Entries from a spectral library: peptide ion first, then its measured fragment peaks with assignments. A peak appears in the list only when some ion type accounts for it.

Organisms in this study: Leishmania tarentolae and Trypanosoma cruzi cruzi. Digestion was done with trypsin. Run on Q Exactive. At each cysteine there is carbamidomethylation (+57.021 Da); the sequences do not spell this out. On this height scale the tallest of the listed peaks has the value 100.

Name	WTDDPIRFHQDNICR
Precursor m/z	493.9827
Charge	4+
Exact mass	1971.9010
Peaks
159.092[100] [Imm-W] | 175.119[15] [y1]
189.087[9] [int. TD-CO] | 199.071[3] [int. TD-H2O]
217.081[13] [int. TD] | 244.092[3] [int. QD]
318.123[10] [y2-NH3] | 332.108[8] [int. TDD]
335.149[31] [y2] | 367.246[3] [int. PIR]
394.181[7] [y6-H2O++] | 394.677[3] [y6-NH3++]
448.231[15] [y3] | 485.911[17] [y11+++]
545.246[3] [y8++] | 562.275[40] [y4]
623.293[4] [y9++] | 651.375[16] [int. PIRFH]
660.283[3] [y5-NH3] | 677.303[36] [y5]
679.843[4] [y10++] | 719.857[6] [y11-NH3++]
728.368[20] [y11++] | 785.884[7] [y12++]
788.337[8] [y6-NH3] | 805.365[19] [y6]
843.396[6] [y13++]
Match confidence: near certain

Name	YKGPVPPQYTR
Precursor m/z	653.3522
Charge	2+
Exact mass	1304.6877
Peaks
136.076[10] [Imm-Y] | 155.082[5] [int. GP]
254.151[5] [int. GPV] | 275.139[4] [b2-NH3]
292.166[24] [b2] | 349.188[6] [b3]
381.201[21] [y6++] | 382.245[7] [int. KGPV]
545.307[4] [b5] | 571.819[20] [y10++]
664.341[5] [y5] | 744.363[6] [y6-NH3]
761.393[53] [y6] | 860.469[4] [y7]
957.516[17] [y8] | 1014.536[100] [y9]
Match confidence: near certain

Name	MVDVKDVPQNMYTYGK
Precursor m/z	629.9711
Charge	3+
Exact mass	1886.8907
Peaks
130.087[3] [y1-NH3] | 136.076[14] [Imm-Y]
147.113[6] [y1] | 186.123[4] [y2-H2O]
187.108[9] [y2-NH3] | 198.124[3] [int. PQ-CO]
203.121[100] [a2] | 204.137[16] [y2]
215.103[6] [int. VD] | 226.118[11] [int. PQ]
228.170[3] [int. VK] | 231.116[22] [b2]
237.123[2] [int. YT-CO] | 244.129[4] [int. KD]
246.090[2] [int. NM] | 265.118[2] [int. YT]
325.187[5] [int. VPQ] | 340.160[5] [int. PQN]
343.198[15] [int. DVK] | 346.143[12] [b3]
367.197[17] [y3] | 417.216[3] [a4]
442.266[5] [int. VDVK] | 445.210[2] [b4]
458.224[17] [int. DVKD] | 468.246[17] [y4]
471.202[3] [int. PQNM] | 551.258[2] [y9++]
634.266[2] [int. PQNMY] | 688.334[9] [b6]
722.354[3] [y12++] | 759.407[2] [a7]
762.349[9] [y6] | 771.885[2] [y13++]
787.402[15] [b7] | 829.399[2] [y14++]
859.374[2] [y7-NH3] | 876.390[15] [y7]
987.424[5] [y8-NH3] | 1004.447[4] [y8]
1012.515[2] [b9] | 1084.473[6] [y9-NH3]
1101.504[30] [y9] | 1200.576[5] [y10]
1315.591[6] [y11]
Match confidence: near certain

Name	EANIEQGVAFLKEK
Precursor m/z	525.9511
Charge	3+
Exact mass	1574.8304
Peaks
129.102[84] [y1-H2O] | 147.113[22] [y1]
173.092[32] [a2] | 183.077[81] [b2-H2O]
276.154[22] [y2] | 297.119[77] [b3-H2O]
315.131[20] [b3] | 404.253[16] [y3]
510.297[24] [y9++] | 517.335[33] [y4]
565.812[26] [y10-H2O++] | 631.361[24] [y11++]
664.403[36] [y5] | 735.438[100] [y6]
891.530[58] [y8] | 1148.630[25] [y10]
Match confidence: near certain

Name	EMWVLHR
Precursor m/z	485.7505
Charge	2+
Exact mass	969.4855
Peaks
72.082[95] [Imm-V] | 84.045[12] [Imm-E-H2O]
86.097[61] [Imm-L/I] | 104.053[9] [Imm-M]
110.071[25] [Imm-H] | 159.092[100] [Imm-W]
175.119[43] [y1] | 233.095[31] [a2]
312.176[12] [y2] | 425.261[45] [y3]
429.159[10] [b3-H2O] | 524.329[34] [y4]
710.407[34] [y5]
Match confidence: near certain